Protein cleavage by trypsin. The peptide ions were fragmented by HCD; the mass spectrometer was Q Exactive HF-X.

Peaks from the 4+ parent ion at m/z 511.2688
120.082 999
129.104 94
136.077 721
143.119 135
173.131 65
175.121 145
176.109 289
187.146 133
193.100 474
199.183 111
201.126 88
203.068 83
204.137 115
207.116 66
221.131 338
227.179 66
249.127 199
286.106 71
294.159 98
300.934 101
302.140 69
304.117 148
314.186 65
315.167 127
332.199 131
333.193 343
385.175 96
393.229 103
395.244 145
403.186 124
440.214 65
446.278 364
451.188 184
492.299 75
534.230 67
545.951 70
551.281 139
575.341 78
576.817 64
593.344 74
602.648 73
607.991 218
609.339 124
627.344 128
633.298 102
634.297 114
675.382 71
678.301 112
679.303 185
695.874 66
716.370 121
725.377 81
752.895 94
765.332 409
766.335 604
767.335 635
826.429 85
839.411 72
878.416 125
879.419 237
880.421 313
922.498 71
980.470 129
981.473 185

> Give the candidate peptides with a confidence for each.
GYGIFNHTYAEYRPVVR, probability 0.99

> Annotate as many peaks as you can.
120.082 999 immonium F
129.104 94 ?
136.077 721 immonium Y
143.119 135 ?
173.131 65 ?
175.121 145 y1+
176.109 289 ?
187.146 133 ?
193.100 474 a2+
199.183 111 ?
201.126 88 ?
203.068 83 ?
204.137 115 ?
207.116 66 ?
221.131 338 ?
227.179 66 ?
249.127 199 ?
286.106 71 ?
294.159 98 ?
300.934 101 ?
302.140 69 ?
304.117 148 ?
314.186 65 ?
315.167 127 ?
332.199 131 ?
333.193 343 ?
385.175 96 ?
393.229 103 ?
395.244 145 y6++
403.186 124 ?
440.214 65 ?
446.278 364 ?
451.188 184 ?
492.299 75 ?
534.230 67 ?
545.951 70 ?
551.281 139 ?
575.341 78 ?
576.817 64 y9++
593.344 74 ?
602.648 73 ?
607.991 218 y15+++
609.339 124 ?
627.344 128 y10++
633.298 102 ?
634.297 114 ?
675.382 71 ?
678.301 112 ?
679.303 185 ?
695.874 66 y11++
716.370 121 ?
725.377 81 ?
752.895 94 y12++
765.332 409 ?
766.335 604 ?
767.335 635 ?
826.429 85 y13++
839.411 72 ?
878.416 125 ?
879.419 237 ?
880.421 313 ?
922.498 71 ?
980.470 129 ?
981.473 185 ?

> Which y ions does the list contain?
y1, y6, y9, y10, y11, y12, y13 and y15.

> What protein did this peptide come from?
Large ribosomal subunit assembly factor BipA (typA, A0AB35FWT7, Leuconostoc gelidum), residues 465 to 481; the same sequence is also encoded elsewhere (other genes: 1).

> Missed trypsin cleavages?
Zero missed sites.

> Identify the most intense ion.
At m/z 120.082: immonium F, corresponding to the immonium ion of phenylalanine.